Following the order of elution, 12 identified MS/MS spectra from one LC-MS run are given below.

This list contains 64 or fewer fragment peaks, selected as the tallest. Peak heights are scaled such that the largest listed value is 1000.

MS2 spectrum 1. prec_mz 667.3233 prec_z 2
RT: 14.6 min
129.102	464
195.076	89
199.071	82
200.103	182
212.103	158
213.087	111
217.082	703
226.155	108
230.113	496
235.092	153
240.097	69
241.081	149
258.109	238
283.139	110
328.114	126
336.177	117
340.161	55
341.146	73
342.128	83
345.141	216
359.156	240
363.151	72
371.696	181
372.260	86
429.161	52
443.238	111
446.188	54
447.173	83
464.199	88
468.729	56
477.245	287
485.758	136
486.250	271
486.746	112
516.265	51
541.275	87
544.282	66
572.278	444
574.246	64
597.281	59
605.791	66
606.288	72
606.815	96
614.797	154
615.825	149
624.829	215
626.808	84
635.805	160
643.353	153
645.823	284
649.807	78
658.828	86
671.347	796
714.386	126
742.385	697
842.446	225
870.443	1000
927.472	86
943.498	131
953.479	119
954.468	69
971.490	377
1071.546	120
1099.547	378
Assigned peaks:
235.092  y2 +ES
363.151  y3 +Q
464.199  y4 +T
443.238  b4
572.278  b5 +E
671.347  b6 +V
336.177  b6²⁺
742.385  b7 +A
371.696  b7²⁺
870.443  b8 +Q
971.490  b9 +T
486.250  b9²⁺
1099.547  b10 +Q
614.797  b11²⁺ +E
217.082  y2-H2O
345.141  y3-H2O
446.188  y4-H2O
447.173  y4-NH3
574.246  y5-H2O
953.479  b9-H2O
954.468  b9-NH3
477.245  b9-H2O²⁺
541.275  b10-H2O²⁺
605.791  b11-H2O²⁺
606.288  b11-NH3²⁺
544.282  a5
643.353  a6
714.386  a7
842.446  a8
943.498  a9
200.103  int AQ
212.103  int QT-H2O
230.113  int QT
240.097  int QE-H2O
258.109  int QE
341.146  int TQE-H2O
359.156  int TQE
Ranking:
- RTGQEVAQTQES: 99%
Molecular formula: C52H88N18O23
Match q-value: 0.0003
Precursor neutral mass: 1332.632 Da

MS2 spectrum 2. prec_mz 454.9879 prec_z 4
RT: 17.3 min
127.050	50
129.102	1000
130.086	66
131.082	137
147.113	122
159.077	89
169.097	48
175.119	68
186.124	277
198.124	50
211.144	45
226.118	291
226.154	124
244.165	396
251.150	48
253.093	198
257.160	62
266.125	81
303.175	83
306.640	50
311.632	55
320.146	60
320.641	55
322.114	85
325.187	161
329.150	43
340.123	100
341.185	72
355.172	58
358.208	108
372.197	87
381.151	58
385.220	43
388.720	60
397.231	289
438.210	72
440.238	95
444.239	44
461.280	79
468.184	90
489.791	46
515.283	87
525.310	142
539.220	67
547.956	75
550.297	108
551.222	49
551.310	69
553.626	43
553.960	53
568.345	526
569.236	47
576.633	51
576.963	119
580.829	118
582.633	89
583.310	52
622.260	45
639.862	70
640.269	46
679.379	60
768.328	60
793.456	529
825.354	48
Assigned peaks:
147.113  y1 +K
244.165  y2 +P
358.208  y3 +N
568.345  y5 +PL
793.456  y7 +PQ
397.231  y7²⁺
461.280  y8²⁺ +K
489.791  y9²⁺ +G
525.310  y10²⁺ +A
639.862  y12²⁺ +TQ
515.283  y14³⁺ +HQ
553.626  y15³⁺ +D
582.633  y16³⁺ +S
159.077  b2 +AS
539.220  b5 +DHQ
640.269  b6 +T
320.641  b6²⁺
768.328  b7 +Q
129.102  y1-H2O
130.086  y1-NH3
226.154  y2-H2O
341.185  y3-NH3
679.379  y6-NH3
388.720  y7-NH3²⁺
580.829  y11-NH3²⁺
622.260  b6-H2O
311.632  b6-H2O²⁺
131.082  a2
186.124  int GK
198.124  int PQ-CO
211.144  int PL
226.118  int PQ
253.093  int DH
257.160  int AGK
266.125  int HQ
322.114  int SDH-H2O
325.187  int PLN
340.123  int SDH
381.151  int DHQ
385.220  int QAGK
468.184  int SDHQ
550.297  int PQPLN
553.960  y15³⁺ isotope
Ranking:
- ASDHQTQAGKPQPLNPK: 99%
Molecular formula: C77H125N25O26
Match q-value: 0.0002
Precursor neutral mass: 1815.922 Da

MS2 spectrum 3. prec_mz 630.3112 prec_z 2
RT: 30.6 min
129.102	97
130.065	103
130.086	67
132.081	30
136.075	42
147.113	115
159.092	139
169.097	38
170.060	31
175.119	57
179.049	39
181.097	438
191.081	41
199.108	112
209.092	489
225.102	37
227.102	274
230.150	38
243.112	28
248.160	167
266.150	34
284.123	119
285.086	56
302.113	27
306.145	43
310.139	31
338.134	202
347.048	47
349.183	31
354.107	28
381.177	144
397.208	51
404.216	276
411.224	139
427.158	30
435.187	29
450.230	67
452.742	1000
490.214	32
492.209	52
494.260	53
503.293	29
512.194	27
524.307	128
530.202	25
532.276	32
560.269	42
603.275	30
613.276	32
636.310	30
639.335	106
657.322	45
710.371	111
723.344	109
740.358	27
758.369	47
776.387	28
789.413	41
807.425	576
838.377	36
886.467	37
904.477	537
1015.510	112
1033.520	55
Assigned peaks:
147.113  y1 +K
248.160  y2 +T
411.224  y3 +Y
524.307  y4 +L
639.335  y5 +D
710.371  y6 +A
807.425  y7 +P
404.216  y7²⁺
904.477  y8 +P
452.742  y8²⁺
1033.520  y9 +E
227.102  b2 +EP
129.102  y1-H2O
130.086  y1-NH3
230.150  y2-H2O
789.413  y7-H2O
886.467  y8-H2O
1015.510  y9-H2O
209.092  b2-H2O
338.134  b3-H2O
435.187  b4-H2O
603.275  b6-H2O
199.108  a2
169.097  int PA
266.150  int PPA
284.123  int PAD
381.177  int PPAD
397.208  int PADL
494.260  int PPADL
560.269  int PADLY
657.322  int PPADLY
136.075  Y immonium
Ranking:
- EPEPPADLYTK: 99%
Molecular formula: C57H86N12O20
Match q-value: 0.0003
Precursor neutral mass: 1258.608 Da

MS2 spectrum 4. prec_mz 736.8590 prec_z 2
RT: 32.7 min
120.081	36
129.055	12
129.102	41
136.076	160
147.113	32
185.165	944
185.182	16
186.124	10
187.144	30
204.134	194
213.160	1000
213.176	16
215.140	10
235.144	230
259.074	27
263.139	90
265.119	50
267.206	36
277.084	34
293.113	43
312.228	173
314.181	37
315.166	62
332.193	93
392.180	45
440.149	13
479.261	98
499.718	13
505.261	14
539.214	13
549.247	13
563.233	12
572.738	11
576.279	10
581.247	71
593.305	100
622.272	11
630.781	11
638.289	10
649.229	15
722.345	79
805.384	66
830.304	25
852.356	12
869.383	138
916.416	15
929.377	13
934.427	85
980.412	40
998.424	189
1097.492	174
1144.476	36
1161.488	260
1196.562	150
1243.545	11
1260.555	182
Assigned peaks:
147.113  y1 +K
204.134  y2 +G
332.193  y3 +Q
479.261  y4 +F
593.305  y5 +N
722.345  y6 +E
869.383  y7 +M[Oxidation]
998.424  y8 +E
499.718  y8²⁺
1161.488  y9 +Y
581.247  y9²⁺
1260.555  y10 +V
630.781  y10²⁺
213.160  b2 +VI
312.228  b3 +V
129.102  y1-H2O
186.124  y2-H2O
314.181  y3-H2O
315.166  y3-NH3
576.279  y5-NH3
805.384  y7-CH4SO
852.356  y7-NH3
934.427  y8-CH4SO
980.412  y8-H2O
1097.492  y9-CH4SO
549.247  y9-CH4SO²⁺
572.738  y9-NH3²⁺
1196.562  y10-CH4SO
622.272  y10-NH3²⁺
185.165  a2
235.144  int VY-CO
259.074  int EM[Oxidation]-H2O
263.139  int VY
265.119  int YE-CO
277.084  int EM[Oxidation]
293.113  int YE
392.180  int VYE
440.149  int YEM[Oxidation]
539.214  int VYEM[Oxidation]
120.081  F immonium
136.076  Y immonium
Ranking:
- VIVYEM[Oxidation]ENFQGK: 99%
Molecular formula: C66H101N15O21S
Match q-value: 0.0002
Precursor neutral mass: 1471.703 Da

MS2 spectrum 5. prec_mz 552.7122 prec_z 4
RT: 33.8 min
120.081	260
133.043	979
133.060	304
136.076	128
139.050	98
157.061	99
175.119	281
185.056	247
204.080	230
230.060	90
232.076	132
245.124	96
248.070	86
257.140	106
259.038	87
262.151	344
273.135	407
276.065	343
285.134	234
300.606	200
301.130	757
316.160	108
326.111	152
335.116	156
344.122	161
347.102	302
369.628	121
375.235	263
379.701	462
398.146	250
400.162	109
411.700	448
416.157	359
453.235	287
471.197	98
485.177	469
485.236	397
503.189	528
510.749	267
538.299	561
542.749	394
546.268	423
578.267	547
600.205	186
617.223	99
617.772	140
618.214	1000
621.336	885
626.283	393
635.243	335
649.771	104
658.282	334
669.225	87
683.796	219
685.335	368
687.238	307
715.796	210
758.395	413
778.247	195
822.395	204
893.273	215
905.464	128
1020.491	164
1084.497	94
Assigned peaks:
175.119  y1 +R
262.151  y2 +S
375.235  y3 +L
538.299  y4 +Y
685.335  y5 +M[Oxidation]
822.395  y6 +H
411.700  y6²⁺
485.236  y7²⁺ +F
1084.497  y8 +D
542.749  y8²⁺
578.267  y9²⁺ +A
658.282  y10²⁺ +C[Carbamidomethyl]
715.796  y11²⁺ +D
301.130  b2 +HY
416.157  b3 +D
503.189  b4 +S
618.214  b5 +D
778.247  b6 +C[Carbamidomethyl]
893.273  b7 +D
245.124  y2-NH3
621.336  y5-CH4SO
758.395  y6-CH4SO
379.701  y6-CH4SO²⁺
905.464  y7-CH4SO
453.235  y7-CH4SO²⁺
1020.491  y8-CH4SO
510.749  y8-CH4SO²⁺
546.268  y9-CH4SO²⁺
626.283  y10-CH4SO²⁺
649.771  y10-NH3²⁺
683.796  y11-CH4SO²⁺
398.146  b3-H2O
485.177  b4-H2O
600.205  b5-H2O
300.606  b5-H2O²⁺
273.135  a2
204.080  int C[Carbamidomethyl]A-CO
232.076  int C[Carbamidomethyl]A
248.070  int DC[Carbamidomethyl]-CO
257.140  int FH-CO
276.065  int DC[Carbamidomethyl]
285.134  int FH
347.102  int DC[Carbamidomethyl]A
400.162  int DFH
471.197  int ADFH
120.081  F immonium
133.043  C(cam) immonium
136.076  Y immonium
Ranking:
- HYDSDC[Carbamidomethyl]DC[Carbamidomethyl]ADFHM[Oxidation]YLSR: 99%
Molecular formula: C91H126N26O33S3
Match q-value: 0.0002
Precursor neutral mass: 2206.820 Da

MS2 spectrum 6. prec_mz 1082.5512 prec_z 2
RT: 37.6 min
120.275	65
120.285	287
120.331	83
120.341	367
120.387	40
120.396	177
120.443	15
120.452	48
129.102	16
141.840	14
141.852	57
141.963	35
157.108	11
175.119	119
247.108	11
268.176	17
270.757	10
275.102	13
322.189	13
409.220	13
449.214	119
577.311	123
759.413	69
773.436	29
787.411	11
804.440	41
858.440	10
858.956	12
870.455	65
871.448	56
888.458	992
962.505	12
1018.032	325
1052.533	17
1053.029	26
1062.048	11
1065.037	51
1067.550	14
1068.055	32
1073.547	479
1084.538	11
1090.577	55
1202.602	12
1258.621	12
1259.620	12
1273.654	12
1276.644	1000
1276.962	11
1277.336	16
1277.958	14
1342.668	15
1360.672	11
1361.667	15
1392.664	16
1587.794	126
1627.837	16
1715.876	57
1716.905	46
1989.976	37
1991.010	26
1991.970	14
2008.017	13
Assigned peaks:
175.119  y1 +R
322.189  y2 +F
409.220  y3 +S
804.440  y7
962.505  y9 +AS
1090.577  y11 +GA
1276.644  y12 +W
1587.794  y15 +PVD
1715.876  y16 +K
858.440  y16²⁺
1018.032  y18²⁺ +YR
449.214  b3 +EYR
577.311  b4 +K
773.436  b6 +PV
888.458  b7 +D
1202.602  b10 +WGA
1273.654  b11 +A
1360.672  b12 +S
1627.837  b15 +PAV
1989.976  b18 +QSF
157.108  y1-H2O
787.411  y7-NH3
1258.621  y12-H2O
1259.620  y12-NH3
275.102  b2-H2O
870.455  b7-H2O
871.448  b7-NH3
1342.668  b12-H2O
1073.547  p-H2O²⁺
1361.667  b12 isotope
Ranking:
- EYRKPVDWGAASPAVQSFR: 99%
Molecular formula: C98H146N28O28
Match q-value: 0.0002
Precursor neutral mass: 2163.088 Da

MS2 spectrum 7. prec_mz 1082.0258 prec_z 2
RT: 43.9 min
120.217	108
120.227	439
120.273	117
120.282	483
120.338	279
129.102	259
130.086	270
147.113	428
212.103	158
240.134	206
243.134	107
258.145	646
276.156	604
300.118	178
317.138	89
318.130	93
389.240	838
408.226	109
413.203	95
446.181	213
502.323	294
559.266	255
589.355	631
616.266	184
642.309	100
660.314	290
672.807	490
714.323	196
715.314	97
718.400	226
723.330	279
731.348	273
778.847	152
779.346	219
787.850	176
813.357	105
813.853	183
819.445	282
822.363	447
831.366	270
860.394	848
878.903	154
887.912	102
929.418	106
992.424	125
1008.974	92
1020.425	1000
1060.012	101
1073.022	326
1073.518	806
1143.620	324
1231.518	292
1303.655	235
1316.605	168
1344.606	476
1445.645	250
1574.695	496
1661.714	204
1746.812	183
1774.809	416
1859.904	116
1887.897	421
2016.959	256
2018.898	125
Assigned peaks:
147.113  y1 +K
276.156  y2 +E
389.240  y3 +L
502.323  y4 +L
589.355  y5 +S
718.400  y6 +E
819.445  y7 +T
1143.620  y10 +PNL
1303.655  y11 +C[Carbamidomethyl]
317.138  b2 +RC[Carbamidomethyl]
446.181  b3 +E
559.266  b4 +L
660.314  b5 +T
731.348  b6 +A
860.394  b7 +E
1020.425  b8 +C[Carbamidomethyl]
1231.518  b10 +PN
616.266  b10²⁺
1344.606  b11 +L
672.807  b11²⁺
1445.645  b12 +T
723.330  b12²⁺
1574.695  b13 +E
787.850  b13²⁺
1661.714  b14 +S
831.366  b14²⁺
1774.809  b15 +L
887.912  b15²⁺
1887.897  b16 +L
1008.974  b17²⁺ +E
129.102  y1-H2O
130.086  y1-NH3
258.145  y2-H2O
642.309  b5-H2O
714.323  b6-NH3
778.847  b13-H2O²⁺
822.363  b14-H2O²⁺
878.903  b15-H2O²⁺
992.424  a8
1316.605  a11
1746.812  a15
1859.904  a16
1073.022  p-H2O²⁺
1073.518  p-NH3²⁺
212.103  int PN
243.134  int EL
300.118  int TES-H2O
318.130  int TES
779.346  b13-H2O²⁺ isotope
Ranking:
- RC[Carbamidomethyl]ELTAEC[Carbamidomethyl]PNLTESLLEK: 99%
Molecular formula: C89H151N25O33S2
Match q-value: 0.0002
Precursor neutral mass: 2162.037 Da

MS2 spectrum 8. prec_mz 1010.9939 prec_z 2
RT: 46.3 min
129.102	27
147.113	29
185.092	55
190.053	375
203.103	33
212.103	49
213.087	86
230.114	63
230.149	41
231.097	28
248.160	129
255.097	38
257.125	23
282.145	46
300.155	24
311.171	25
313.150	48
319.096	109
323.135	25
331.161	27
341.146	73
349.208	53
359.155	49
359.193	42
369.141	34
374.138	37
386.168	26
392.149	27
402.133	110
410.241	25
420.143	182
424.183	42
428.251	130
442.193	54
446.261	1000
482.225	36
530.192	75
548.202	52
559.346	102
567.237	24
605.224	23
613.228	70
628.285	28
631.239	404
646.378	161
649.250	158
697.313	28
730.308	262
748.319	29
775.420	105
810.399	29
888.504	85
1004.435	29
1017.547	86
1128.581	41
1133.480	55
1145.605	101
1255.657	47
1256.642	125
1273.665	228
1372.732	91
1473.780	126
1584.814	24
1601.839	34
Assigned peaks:
147.113  y1 +K
248.160  y2 +T
349.208  y3 +T
446.261  y4 +P
559.346  y5 +L
646.378  y6 +S
775.420  y7 +E
888.504  y8 +L
1017.547  y9 +E
1145.605  y10 +Q
1273.665  y11 +Q
1372.732  y12 +V
1473.780  y13 +T
1601.839  y14 +Q
190.053  b1 +[Acetyl]-M[Oxidation]
319.096  b2 +E
420.143  b3 +T
548.202  b4 +Q
649.250  b5 +T
748.319  b6 +V
1004.435  b8 +QQ
1133.480  b9 +E
129.102  y1-H2O
230.149  y2-H2O
428.251  y4-H2O
1128.581  y10-NH3
1255.657  y11-H2O
1256.642  y11-NH3
1584.814  y14-NH3
255.097  b2-CH4SO
402.133  b3-H2O
530.192  b4-H2O
631.239  b5-H2O
730.308  b6-H2O
392.149  a3
185.092  int TT-H2O
203.103  int TT
212.103  int TQ-H2O
213.087  int ET-H2O
230.114  int TQ
231.097  int ET
257.125  int QQ
282.145  int PTT-H2O
300.155  int PTT
313.150  int TQT-H2O
331.161  int TQT
341.146  int ETQ-H2O
359.155  int ETQ
386.168  int QQE
Ranking:
- [Acetyl]-M[Oxidation]ETQTVQQELESLPTTK: 99%
Molecular formula: C84H141N21O34S
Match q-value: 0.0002
Precursor neutral mass: 2019.973 Da

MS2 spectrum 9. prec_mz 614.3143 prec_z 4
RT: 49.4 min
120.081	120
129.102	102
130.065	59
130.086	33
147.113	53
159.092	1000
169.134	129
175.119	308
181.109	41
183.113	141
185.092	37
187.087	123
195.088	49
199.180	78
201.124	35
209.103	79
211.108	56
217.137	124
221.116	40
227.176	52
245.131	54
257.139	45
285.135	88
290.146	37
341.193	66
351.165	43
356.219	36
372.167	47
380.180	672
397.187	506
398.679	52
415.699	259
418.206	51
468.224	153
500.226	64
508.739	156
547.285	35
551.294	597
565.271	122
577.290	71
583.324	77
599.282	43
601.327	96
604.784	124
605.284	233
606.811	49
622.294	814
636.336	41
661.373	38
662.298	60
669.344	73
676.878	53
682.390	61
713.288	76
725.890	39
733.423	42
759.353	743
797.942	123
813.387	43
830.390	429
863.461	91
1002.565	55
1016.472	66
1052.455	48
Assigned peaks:
147.113  y1 +K
341.193  y3 +HG
583.324  y5 +EI
682.390  y6 +V
285.135  b2 +HF
372.167  b3 +S
713.288  b6 +PED
813.387  b14²⁺
129.102  y1-H2O
130.086  y1-NH3
257.139  a2
120.081  F immonium
Ranking:
- HFSPEDLTVKVQEDFVEIHGK: 90%
Molecular formula: C111H168N28O35
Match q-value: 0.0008
Precursor neutral mass: 2453.228 Da

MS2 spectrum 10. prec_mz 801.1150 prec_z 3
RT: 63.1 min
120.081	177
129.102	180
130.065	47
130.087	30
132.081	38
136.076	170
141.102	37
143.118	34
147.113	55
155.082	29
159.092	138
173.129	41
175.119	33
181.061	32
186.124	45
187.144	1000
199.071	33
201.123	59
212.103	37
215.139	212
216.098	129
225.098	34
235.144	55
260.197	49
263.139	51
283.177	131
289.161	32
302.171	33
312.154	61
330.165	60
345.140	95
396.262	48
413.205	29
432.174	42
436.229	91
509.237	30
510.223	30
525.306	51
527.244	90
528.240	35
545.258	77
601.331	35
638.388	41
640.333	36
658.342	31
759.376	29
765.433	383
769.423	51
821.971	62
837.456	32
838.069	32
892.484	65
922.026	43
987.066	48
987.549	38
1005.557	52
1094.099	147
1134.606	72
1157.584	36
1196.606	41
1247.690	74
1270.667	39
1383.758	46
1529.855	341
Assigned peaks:
147.113  y1 +K
260.197  y2 +L
187.144  y3²⁺ +L
892.484  y7
1005.557  y8 +I
1134.606  y9 +E
1247.690  y10 +L
1529.855  y13 +PGK
765.433  y13²⁺
821.971  y14²⁺ +I
922.026  y16²⁺ +SL
1094.099  y19²⁺ +SQE
215.139  b2 +TI
302.171  b3 +S
129.102  y1-H2O
130.087  y1-NH3
987.549  y8-H2O
413.205  b4-NH3
155.082  int PG
173.129  int IS-CO
186.124  int GK
201.123  int IS
216.098  int SQ
283.177  int PGK
312.154  int ESL-H2O
330.165  int ESL
345.140  int SQE
396.262  int IPGK
432.174  int SQES
525.306  int PGKLE
638.388  int PGKLEI
120.081  F immonium
Ranking:
- TISQESLIPGKLEINFEELLK: 99%
Molecular formula: C109H181N25O35
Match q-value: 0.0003
Precursor neutral mass: 2400.323 Da

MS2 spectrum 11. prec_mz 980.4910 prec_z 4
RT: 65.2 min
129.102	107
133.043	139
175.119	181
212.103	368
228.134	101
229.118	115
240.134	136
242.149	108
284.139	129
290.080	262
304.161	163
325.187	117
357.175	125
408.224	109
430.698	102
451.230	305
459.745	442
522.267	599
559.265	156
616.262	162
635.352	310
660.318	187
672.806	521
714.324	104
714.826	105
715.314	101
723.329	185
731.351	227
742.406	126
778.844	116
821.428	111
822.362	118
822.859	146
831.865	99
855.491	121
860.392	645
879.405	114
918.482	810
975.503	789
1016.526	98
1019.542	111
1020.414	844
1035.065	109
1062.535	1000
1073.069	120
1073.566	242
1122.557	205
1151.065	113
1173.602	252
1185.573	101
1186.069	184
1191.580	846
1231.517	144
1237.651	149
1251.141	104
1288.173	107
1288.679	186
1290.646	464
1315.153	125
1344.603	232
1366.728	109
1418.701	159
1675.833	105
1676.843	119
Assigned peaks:
175.119  y1 +R
304.161  y2 +E
451.230  y3 +F
522.267  y4 +A
635.352  y5 +L
821.428  y6 +W
918.482  y7 +P
459.745  y7²⁺
975.503  y8 +G
1062.535  y9 +S
1191.580  y10 +E
1290.646  y11 +V
1418.701  y12 +Q
1675.833  y15 +GSI
1016.526  y18²⁺ +EKV
1073.069  y19²⁺ +L
1237.651  y22²⁺ +ESL
1288.173  y23²⁺ +T
559.265  b4
660.318  b5 +T
731.351  b6 +A
860.392  b7 +E
430.698  b7²⁺
1020.414  b8 +C[Carbamidomethyl]
1231.517  b10 +PN
616.262  b10²⁺
1344.603  b11 +L
672.806  b11²⁺
723.329  b12²⁺ +T
1122.557  b19²⁺
1151.065  b20²⁺ +G
1315.153  b23²⁺ +SIQ
714.324  b6-NH3
357.175  b6-H2O²⁺
778.844  b13-H2O²⁺
822.362  b14-H2O²⁺
822.859  b14-NH3²⁺
1185.573  b21-H2O²⁺
1186.069  b21-NH3²⁺
212.103  int PN
228.134  int NL
229.118  int VE
242.149  int IQ
284.139  int PW
290.080  int C[Carbamidomethyl]E
325.187  int PNL
133.043  C(cam) immonium
1073.566  y19²⁺ isotope
1288.679  y23²⁺ isotope
1676.843  y15 isotope
Ranking:
- RC[Carbamidomethyl]ELTAEC[Carbamidomethyl]PNLTESLLEKVGSIQVESGPWLAFER: 99%
Molecular formula: C170H272N46O56S2
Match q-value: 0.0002
Precursor neutral mass: 3917.935 Da

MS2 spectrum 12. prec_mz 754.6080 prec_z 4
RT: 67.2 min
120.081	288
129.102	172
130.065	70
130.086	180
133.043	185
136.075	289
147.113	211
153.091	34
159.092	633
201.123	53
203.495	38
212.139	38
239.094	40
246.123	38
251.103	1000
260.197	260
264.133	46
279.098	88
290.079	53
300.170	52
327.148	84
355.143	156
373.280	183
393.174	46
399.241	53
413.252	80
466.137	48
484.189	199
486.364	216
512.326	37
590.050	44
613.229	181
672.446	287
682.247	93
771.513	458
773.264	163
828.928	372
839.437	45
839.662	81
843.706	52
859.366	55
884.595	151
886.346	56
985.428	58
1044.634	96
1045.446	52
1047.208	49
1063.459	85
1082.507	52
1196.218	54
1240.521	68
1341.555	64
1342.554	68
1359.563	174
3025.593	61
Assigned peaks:
147.113  y1 +K
260.197  y2 +L
373.280  y3 +L
486.364  y4 +L
672.446  y5 +W
771.513  y6 +V
884.595  y7 +I
1044.634  y8 +C[Carbamidomethyl]
828.928  y13²⁺
279.098  b2 +DY
1359.563  b11
129.102  y1-H2O
130.086  y1-NH3
1341.555  b11-H2O
251.103  a2
290.079  int C[Carbamidomethyl]E
300.170  int WL
355.143  int PPC[Carbamidomethyl]
393.174  int GSFT
399.241  int IVW
413.252  int WLL
484.189  int PPC[Carbamidomethyl]E
512.326  int IVWL
613.229  int PPC[Carbamidomethyl]EE
773.264  int PPC[Carbamidomethyl]EEC[Carbamidomethyl]
120.081  F immonium
133.043  C(cam) immonium
136.075  Y immonium
159.092  W immonium
1342.554  b11-H2O isotope
Ranking:
- DYWTYHGSFTTPPC[Carbamidomethyl]EEC[Carbamidomethyl]IVWLLLK: 90%
Molecular formula: C141H199N31O39S2
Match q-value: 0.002
Precursor neutral mass: 3014.403 Da

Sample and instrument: organism=Bos taurus. Sample conditions: material: lens cortex (laser capture microdissected). The proteins had been digested by trypsin. Fragmentation: HCD; instrument: Q Exactive Plus.